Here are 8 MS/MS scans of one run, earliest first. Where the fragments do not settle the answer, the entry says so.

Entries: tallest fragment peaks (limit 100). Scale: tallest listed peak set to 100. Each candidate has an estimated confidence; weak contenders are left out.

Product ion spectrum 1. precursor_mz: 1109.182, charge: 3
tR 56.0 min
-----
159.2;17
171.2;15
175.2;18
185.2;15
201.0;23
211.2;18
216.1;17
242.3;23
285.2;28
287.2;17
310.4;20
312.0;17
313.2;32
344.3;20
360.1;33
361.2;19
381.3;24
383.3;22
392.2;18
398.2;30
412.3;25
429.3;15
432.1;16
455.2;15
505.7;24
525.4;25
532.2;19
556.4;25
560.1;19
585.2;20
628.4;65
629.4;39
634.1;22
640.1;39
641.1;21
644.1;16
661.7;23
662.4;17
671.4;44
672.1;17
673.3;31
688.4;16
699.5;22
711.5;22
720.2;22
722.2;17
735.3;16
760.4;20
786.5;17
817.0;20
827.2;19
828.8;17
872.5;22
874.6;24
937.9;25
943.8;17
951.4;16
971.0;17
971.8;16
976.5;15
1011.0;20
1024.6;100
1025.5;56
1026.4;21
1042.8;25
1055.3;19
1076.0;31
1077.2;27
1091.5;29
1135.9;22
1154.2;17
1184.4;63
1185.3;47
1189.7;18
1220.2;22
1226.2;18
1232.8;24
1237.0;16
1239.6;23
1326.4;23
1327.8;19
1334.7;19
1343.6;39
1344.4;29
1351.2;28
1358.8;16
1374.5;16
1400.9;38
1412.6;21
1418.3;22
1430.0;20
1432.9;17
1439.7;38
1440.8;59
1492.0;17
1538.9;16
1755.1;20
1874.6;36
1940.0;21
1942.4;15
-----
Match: ALGALVDSC(+57.02)APGLC(+57.02)PDWESWDPQ(+0.98)KPVDNAR
Probability: 65%
Lower-ranked matches: ALGALVDSC(+57.02)APGLC(+57.02)PDWESWDPQKPVDNAR as its M+1 isotope - 5%; other - 30%
A deamidated peptide is hard to tell from a heavier isotope of the unmodified one.
What each peak is for the first candidate:
  159.2 immonium W
  175.2 y1+
  185.2 b2+
  242.3 b3+
  285.2 a4+
  313.2 b4+
  360.1 y3+
  398.2 a5+
  525.4 b6+
  556.4 y5-H2O+
  640.1 b7+
  641.1 b7+ iso1
  671.4 y6+
  971.0 y16++
  1135.9 y19++
  1184.4 y20++
  1220.2 y21++
  1326.4 y11+
  1334.7 y23-H2O++
  1343.6 y23++
  1400.9 y24++

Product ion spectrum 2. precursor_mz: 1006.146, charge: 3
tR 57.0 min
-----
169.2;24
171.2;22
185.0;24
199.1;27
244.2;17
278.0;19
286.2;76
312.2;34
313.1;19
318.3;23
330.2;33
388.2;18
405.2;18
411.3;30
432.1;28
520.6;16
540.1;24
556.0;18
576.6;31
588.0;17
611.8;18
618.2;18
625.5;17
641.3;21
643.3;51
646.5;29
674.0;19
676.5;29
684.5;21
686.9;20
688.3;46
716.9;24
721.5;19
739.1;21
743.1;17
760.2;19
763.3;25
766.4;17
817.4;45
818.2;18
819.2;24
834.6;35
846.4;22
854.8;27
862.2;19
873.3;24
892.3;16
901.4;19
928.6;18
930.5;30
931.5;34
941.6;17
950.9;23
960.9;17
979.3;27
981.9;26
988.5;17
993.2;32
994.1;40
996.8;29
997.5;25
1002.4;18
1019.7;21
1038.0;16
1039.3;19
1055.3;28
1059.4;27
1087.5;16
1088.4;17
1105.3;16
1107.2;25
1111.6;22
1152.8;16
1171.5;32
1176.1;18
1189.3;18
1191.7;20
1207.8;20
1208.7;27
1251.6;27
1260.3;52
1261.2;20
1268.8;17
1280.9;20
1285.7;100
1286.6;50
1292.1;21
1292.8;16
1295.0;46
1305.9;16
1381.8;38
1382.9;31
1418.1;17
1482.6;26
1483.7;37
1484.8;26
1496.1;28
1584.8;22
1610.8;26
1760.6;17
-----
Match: GLDFPAIQHVINYDM(+15.99)PEEIENYVHR as its M+1 isotope
Probability: 85%
Lower-ranked matches: other - 15%
Backbone bonds with an ion: 13 of 24
What each peak is:
  171.2 b2+
  286.2 b3+
  312.2 y2+
  405.2 a4+
  411.3 y3+
  643.3 y10++
  688.3 y5+
  716.9 y11++
  817.4 y6+
  818.2 y6+ iso1
  930.5 y7+
  1059.4 y8+
  1087.5 y17++
  1191.7 b11+
  1285.7 y10+
  1286.6 y10+ iso1
  1292.1 y21++

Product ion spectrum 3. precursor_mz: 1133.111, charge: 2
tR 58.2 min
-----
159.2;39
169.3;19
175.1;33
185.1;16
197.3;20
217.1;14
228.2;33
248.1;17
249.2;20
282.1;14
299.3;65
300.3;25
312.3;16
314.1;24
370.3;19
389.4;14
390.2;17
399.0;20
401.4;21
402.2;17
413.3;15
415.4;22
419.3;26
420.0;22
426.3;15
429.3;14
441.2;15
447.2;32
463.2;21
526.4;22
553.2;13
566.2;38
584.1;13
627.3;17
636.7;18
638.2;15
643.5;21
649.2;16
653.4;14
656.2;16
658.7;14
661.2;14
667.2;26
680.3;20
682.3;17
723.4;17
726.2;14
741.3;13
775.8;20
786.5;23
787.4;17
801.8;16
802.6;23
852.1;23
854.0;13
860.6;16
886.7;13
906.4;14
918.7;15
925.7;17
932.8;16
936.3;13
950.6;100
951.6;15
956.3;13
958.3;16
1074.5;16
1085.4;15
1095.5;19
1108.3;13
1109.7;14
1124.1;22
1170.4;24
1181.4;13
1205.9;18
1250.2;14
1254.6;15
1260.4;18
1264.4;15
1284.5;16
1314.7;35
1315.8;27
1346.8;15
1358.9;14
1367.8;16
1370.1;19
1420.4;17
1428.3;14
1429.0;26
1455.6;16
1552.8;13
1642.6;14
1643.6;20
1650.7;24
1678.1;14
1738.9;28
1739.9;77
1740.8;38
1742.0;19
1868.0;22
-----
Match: VQAVQPTLILQDGDVIN(+0.98)LGDR
Probability: 40%
Lower-ranked matches: VQAVQPTLILQ(+0.98)DGDVINLGDR - 35%; VQAVQPTLILQDGDVINLGDR as its M+1 isotope - 5%; other - 20%
What each peak is for the first candidate:
  175.1 y1+
  228.2 b2+
  282.1 b3-NH3+
  299.3 b3+
  370.3 a4+
  526.4 b5+
  950.6 b9+
  951.6 b9+ iso1
  1074.5 y10+
  1124.1 parent-H2O++
  1346.8 b13-NH3+
  1429.0 y13+
  1739.9 y16+
  1740.8 y16+ iso1
  1868.0 y17+

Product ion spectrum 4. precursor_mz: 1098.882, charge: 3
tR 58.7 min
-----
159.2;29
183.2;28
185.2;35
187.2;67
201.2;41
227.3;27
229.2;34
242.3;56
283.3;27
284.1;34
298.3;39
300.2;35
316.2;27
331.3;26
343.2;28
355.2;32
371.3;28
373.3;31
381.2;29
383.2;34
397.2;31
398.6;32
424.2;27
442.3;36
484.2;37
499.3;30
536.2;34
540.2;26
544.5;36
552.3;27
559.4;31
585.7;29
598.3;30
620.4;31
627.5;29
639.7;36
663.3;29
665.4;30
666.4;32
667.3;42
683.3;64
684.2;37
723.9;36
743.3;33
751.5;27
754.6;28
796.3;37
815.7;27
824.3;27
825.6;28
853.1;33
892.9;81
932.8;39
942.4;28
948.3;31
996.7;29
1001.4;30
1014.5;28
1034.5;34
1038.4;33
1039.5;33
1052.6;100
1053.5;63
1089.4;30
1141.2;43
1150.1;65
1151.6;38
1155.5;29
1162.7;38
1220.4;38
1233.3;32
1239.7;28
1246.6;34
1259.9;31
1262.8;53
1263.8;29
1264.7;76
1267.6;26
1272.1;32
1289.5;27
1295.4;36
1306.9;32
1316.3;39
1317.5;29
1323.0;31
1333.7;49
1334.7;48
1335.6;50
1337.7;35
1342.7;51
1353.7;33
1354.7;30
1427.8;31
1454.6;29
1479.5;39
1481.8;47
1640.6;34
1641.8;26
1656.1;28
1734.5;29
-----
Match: LAGLEQAILSPGQNSGN(+0.98)YFAPIPLEDHAENK
Probability: 20%
Lower-ranked matches: LAGLEQAILSPGQN(+0.98)SGNYFAPIPLEDHAENK - 20%; LAGLEQAILSPGQ(+0.98)NSGNYFAPIPLEDHAENK - 15%; LAGLEQAILSPGQNSGNYFAPIPLEDHAEN(+0.98)K - 10%; other - 35%
Too few site-determining ions to place the modification firmly.
What each peak is for the first candidate:
  185.2 b2+
  242.3 b3+
  355.2 b4+
  484.2 b5+
  598.3 y5+
  683.3 b7+
  684.2 b7+ iso1
  796.3 y22+++ or b8+
  824.3 y7-H2O+
  996.7 b10+
  1052.6 y9+
  1053.5 y9+ iso1
  1150.1 y21++
  1262.8 y11+
  1263.8 y11+ iso1
  1306.9 y24++
  1333.7 y12+
  1334.7 y12+ iso1

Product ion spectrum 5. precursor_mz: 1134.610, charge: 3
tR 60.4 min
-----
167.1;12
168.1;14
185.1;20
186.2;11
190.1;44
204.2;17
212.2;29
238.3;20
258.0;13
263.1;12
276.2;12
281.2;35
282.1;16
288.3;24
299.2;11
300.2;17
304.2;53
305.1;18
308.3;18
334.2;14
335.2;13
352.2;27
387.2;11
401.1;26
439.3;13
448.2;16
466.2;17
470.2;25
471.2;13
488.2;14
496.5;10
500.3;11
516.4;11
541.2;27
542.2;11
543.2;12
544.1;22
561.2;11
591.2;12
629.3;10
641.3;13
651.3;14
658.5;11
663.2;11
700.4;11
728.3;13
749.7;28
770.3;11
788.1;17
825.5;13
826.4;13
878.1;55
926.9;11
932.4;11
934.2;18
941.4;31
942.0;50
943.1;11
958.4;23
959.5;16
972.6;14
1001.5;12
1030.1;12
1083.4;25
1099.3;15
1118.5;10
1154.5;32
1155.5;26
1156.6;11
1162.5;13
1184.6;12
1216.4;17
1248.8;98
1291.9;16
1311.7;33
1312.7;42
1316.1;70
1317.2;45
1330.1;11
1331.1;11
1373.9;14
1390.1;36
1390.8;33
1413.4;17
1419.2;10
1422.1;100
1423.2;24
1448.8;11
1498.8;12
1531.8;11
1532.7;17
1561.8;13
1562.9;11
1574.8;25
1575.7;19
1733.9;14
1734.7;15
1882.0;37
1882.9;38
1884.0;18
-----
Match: IAFQTPLPPLSAPSVPPIPSVHPVPSQNEDLR as its M+1 isotope
Probability: 85%
Lower-ranked matches: other - 15%
Backbone bonds with an ion: 14 of 31; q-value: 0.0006
What each peak is:
  167.1 b2-H2O+
  185.1 b2+
  281.2 b5++
  288.3 y2+
  304.2 a3+
  543.2 b5-H2O+
  561.2 b5+
  629.3 y5-NH3+
  641.3 b6-NH3+
  658.5 b6+
  788.1 y14++
  941.4 y17++
  958.4 y8+
  959.5 y8+ iso1
  1083.4 y20++
  1118.5 y21++
  1154.5 y10+
  1155.5 y10+ iso1
  1162.5 y22++
  1291.9 y11+
  1316.1 y25++
  1390.8 y12+
  1574.8 y14+
  1575.7 y14+ iso1
  1882.0 y17+
  1882.9 y17+ iso1

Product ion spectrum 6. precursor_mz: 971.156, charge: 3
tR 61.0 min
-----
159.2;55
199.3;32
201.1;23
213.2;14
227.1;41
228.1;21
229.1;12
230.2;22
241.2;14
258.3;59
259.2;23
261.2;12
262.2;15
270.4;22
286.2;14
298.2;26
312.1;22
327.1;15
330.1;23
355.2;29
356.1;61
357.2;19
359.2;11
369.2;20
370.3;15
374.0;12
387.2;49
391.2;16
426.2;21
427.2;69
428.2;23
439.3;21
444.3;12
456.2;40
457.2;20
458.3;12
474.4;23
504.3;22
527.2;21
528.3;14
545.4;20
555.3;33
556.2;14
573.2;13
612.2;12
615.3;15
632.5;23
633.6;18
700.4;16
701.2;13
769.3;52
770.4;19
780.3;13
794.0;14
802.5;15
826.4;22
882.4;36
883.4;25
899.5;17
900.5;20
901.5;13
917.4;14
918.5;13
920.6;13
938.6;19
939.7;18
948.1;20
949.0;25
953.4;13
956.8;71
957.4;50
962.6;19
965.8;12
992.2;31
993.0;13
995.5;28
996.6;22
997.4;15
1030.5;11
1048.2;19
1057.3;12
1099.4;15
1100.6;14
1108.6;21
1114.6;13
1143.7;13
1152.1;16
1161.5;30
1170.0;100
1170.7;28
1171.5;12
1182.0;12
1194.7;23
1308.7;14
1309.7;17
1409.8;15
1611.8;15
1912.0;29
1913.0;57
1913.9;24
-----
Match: WAESVPEEAPGFSN(+0.98)TSLIILHQLEDK
Probability: 75%
Lower-ranked matches: WAESVPEEAPGFSNTSLIILHQLEDK as its M+1 isotope - 20%
A deamidated peptide is hard to tell from a heavier isotope of the unmodified one.
What each peak is for the first candidate:
  159.2 immonium W
  230.2 a2+
  258.3 b2+
  262.2 y2+
  359.2 a3+
  369.2 b3-H2O+
  387.2 b3+
  391.2 y3+
  456.2 b4-H2O+
  504.3 y4+
  555.3 b5-H2O+ or y9++
  573.2 b5+
  615.3 y5-NH3+
  769.3 y6+
  770.4 y6+ iso1
  802.5 b15++
  882.4 y7+
  883.4 y7+ iso1
  956.8 y17++
  992.2 y18++
  995.5 y8+
  996.6 y8+ iso1
  1048.2 y19-H2O++
  1057.3 y19++
  1108.6 y9+
  1170.0 y21++
  1308.7 y11+
  1409.8 y12+
  1611.8 y14+
  1913.0 y17+
  1913.9 y17+ iso1

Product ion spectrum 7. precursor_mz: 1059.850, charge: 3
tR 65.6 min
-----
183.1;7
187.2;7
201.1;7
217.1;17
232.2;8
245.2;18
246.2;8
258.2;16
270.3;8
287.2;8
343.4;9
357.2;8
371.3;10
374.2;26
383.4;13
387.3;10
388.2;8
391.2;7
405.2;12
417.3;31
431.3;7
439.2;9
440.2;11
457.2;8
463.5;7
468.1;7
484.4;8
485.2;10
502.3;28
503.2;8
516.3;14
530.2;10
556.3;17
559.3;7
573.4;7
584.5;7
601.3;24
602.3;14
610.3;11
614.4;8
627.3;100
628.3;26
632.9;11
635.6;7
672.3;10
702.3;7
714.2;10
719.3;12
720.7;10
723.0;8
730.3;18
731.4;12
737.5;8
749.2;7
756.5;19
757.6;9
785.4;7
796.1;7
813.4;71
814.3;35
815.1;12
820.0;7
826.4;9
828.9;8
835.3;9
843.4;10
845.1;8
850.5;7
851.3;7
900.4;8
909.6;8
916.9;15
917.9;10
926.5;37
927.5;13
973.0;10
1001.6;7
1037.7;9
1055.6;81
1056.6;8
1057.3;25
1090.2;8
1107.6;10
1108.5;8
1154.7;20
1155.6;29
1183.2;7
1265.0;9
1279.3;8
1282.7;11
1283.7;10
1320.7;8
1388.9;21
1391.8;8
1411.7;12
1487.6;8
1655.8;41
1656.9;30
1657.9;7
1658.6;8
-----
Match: ASQTSVYLQEWDIPFEQVELGEPIGQGR as its M+1 isotope
Probability: 60%
Lower-ranked matches: ASQTSVYLQ(+0.98)EWDIPFEQVELGEPIGQGR - 25%; ASQTSVYLQEWDIPFEQ(+0.98)VELGEPIGQGR - 15%
A deamidated peptide is hard to tell from a heavier isotope of the unmodified one.
What each peak is for the first candidate:
  232.2 y2+
  287.2 b3+
  371.3 b4-NH3+
  417.3 y4+
  457.2 b5-H2O+
  530.2 y5+
  556.3 b6-H2O+
  627.3 y6+
  628.3 y6+ iso1
  719.3 b7-H2O+
  737.5 b7+
  756.5 y7+
  757.6 y7+ iso1
  813.4 y8+
  814.3 y8+ iso1
  850.5 b8+
  926.5 y9+
  927.5 y9+ iso1
  1055.6 y10+
  1056.6 y10+ iso1
  1107.6 b10+
  1108.5 b10+ iso1
  1154.7 y11+
  1282.7 y12+
  1283.7 y12+ iso1
  1411.7 y13+
  1655.8 y15+
  1656.9 y15+ iso1

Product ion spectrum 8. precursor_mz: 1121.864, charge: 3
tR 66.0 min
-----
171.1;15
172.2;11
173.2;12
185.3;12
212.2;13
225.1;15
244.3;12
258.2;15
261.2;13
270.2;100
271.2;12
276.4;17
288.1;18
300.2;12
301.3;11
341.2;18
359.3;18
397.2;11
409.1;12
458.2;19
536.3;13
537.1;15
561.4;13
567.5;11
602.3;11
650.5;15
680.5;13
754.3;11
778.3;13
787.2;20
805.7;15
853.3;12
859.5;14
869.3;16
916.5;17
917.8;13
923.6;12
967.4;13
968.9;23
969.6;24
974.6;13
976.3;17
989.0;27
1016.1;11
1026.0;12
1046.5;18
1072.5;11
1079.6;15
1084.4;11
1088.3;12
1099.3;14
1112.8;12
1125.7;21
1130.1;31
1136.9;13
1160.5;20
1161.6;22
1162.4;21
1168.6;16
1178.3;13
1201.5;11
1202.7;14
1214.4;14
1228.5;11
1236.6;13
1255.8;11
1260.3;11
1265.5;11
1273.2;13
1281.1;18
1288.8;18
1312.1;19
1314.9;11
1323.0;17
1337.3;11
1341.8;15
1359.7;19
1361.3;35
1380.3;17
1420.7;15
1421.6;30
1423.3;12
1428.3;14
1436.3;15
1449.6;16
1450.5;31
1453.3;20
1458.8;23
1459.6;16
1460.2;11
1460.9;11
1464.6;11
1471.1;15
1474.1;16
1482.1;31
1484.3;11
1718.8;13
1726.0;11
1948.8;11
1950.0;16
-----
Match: STVIGPGELWM(+15.99)QVDDC(+57.02)VVAQNMHELFLEK as its M+2 isotope
Probability: 60%
Lower-ranked matches: STVIGPGELWM(+15.99)Q(+0.98)VDDC(+57.02)VVAQNMHELFLEK as its M+1 isotope - 25%; STVIGPGELWM(+15.99)QVDDC(+57.02)VVAQN(+0.98)MHELFLEK as its M+1 isotope - 5%
A deamidated peptide is hard to tell from a heavier isotope of the unmodified one.
What each peak is for the first candidate:
  171.1 b2-H2O+
  258.2 y2-H2O+
  270.2 b3-H2O+
  288.1 b3+
  458.2 b5+
  536.3 y4+
  680.5 y11++
  859.5 y14++
  974.6 y16++
  1046.5 y8+
  1088.3 y18++
  1160.5 y9+
  1161.6 y19++
  1359.7 y11+
  1458.8 y12+

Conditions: The study covers Homo sapiens and Human coronavirus OC43. The study maps the subcellular location of human proteins by immuno-capture of organelles and subcellular structures from HEK293 cells carrying CRISPR-introduced endogenous tags, followed by mass spectrometry. It also profiles how protein localization changes after infection with coronavirus OC43. A centrifugation-based nuclear/organelle/cytosol fractionation complements the immunoprecipitations. Sample details: strain: HEK293; material: cells. Enzyme used for proteolysis: trypsin. Acquired on Orbitrap Fusion Lumos with HCD. Low-resolution MS/MS; allow 0.5 m/z on fragment masses.